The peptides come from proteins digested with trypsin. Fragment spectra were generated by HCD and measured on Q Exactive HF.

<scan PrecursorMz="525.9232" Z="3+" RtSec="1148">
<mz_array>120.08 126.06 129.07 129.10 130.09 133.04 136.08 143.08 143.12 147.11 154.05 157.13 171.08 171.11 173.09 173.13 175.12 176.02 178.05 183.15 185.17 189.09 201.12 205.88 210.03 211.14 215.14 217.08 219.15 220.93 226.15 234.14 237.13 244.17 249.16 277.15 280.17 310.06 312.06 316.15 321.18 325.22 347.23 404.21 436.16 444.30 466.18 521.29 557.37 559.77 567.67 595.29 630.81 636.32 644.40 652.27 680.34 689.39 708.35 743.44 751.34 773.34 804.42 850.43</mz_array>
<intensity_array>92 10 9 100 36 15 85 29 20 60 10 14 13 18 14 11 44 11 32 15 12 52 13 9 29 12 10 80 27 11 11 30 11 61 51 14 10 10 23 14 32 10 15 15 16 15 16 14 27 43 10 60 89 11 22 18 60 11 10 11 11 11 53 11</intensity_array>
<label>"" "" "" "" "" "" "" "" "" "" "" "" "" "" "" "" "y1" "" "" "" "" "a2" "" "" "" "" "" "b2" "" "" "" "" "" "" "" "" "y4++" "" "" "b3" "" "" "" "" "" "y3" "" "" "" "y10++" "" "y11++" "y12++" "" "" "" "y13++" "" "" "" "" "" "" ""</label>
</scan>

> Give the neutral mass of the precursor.
1574.748 Da; that is (m/z − 1.00728) times 3.

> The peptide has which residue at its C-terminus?
Arginine, R.

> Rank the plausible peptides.
SEVAAGGGSWDDRLR
ID confidence: 0.99
Close rivals: none

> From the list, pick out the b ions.
b2 and b3.